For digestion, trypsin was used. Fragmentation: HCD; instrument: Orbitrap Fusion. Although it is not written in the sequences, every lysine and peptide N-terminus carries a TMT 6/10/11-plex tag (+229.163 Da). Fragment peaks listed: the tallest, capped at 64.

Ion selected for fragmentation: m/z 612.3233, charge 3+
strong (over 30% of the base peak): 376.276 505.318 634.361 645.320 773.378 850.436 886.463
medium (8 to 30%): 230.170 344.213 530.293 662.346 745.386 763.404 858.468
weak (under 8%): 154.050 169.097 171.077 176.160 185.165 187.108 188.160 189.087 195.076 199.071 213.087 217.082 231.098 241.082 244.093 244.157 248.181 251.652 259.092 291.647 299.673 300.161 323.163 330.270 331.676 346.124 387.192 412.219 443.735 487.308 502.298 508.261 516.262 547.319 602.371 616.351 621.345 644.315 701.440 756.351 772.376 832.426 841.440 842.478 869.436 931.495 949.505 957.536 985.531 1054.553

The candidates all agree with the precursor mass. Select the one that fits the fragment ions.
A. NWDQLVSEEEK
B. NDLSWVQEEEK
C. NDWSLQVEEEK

NWDQLVSEEEK, labeled A. Matched b and y ions: 12 for A, 5 for B and 6 for C.

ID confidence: almost certain, 99%
Fragment annotation:
  169.10 int(VS-18)
  187.11 int(VS)
  189.09 int(SE-28)
  199.07 int(SE-18)
  217.08 int(SE)
  230.17 intact tag
  231.10 int(EE-28)
  241.08 int(EE-18)
  244.09 int(DQ)
  244.16 y2-18^2
  259.09 int(EE)
  344.21 b1
  346.12 int(SEE)
  376.28 y1
  487.31 y2-18
  502.30 a2
  505.32 y2
  530.29 b2
  616.35 y3-18
  634.36 y3
  645.32 b3
  745.39 a4
  756.35 b4-17
  763.40 y4
  773.38 b4
  832.43 y5-18
  850.44 y5
  858.47 a5
  869.44 b5-17
  886.46 b5
  931.50 y6-18
  949.51 y6
  957.54 a6
  985.53 b6
  1054.55 b7-18